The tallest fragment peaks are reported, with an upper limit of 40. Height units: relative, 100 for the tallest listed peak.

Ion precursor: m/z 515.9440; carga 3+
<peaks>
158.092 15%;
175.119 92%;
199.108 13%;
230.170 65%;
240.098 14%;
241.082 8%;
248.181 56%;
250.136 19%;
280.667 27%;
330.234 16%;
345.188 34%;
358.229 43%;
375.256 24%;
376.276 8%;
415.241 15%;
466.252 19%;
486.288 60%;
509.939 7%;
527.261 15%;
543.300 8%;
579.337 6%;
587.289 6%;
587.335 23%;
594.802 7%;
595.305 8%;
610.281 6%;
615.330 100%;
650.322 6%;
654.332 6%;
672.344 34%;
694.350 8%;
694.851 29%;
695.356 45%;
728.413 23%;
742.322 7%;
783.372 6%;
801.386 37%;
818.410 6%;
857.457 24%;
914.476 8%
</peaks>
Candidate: (+229.16)-QQELEEQTRR
Conf.: 0.99
PTMs: a TMT 6/10/11-plex tag on the N-terminus
Matched intensity: 70%
Backbone bonds with an ion: 7 of 9
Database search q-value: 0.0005
From protein: Moesin (MSN, P26038)
Protein's organism: Homo sapiens
Observed mass: 1544.810 Da
Fragment assignments: 158.092 -> y1-17 | 175.119 -> y1 | 230.170 -> whole tag | 280.667 -> y4^2 | 330.234 -> a1 | 345.188 -> y5^2 | 358.229 -> b1 | 415.241 -> y3-17 | 466.252 -> y7^2 | 486.288 -> b2 | 509.939 -> precursor-18^3 | 543.300 -> y4-17 | 587.335 -> a3 | 594.802 -> y9^2 | 595.305 -> y9^2+i | 615.330 -> b3 | 672.344 -> y5-17 | 728.413 -> b4 | 801.386 -> y6-17 | 818.410 -> y6 | 857.457 -> b5 | 914.476 -> y7-17

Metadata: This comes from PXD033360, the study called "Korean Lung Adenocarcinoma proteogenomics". organism=Homo sapiens. Experimental condition: material: lung tissue; clinical group: never-smoker lung adenocarcinoma without EGFR or ALK alteration; extract: tryptic peptides, high-pH reversed-phase fraction, global proteome; fraction: 8. Cleaved with trypsin. The instrument was Q Exactive, and the fragmentation method was HCD.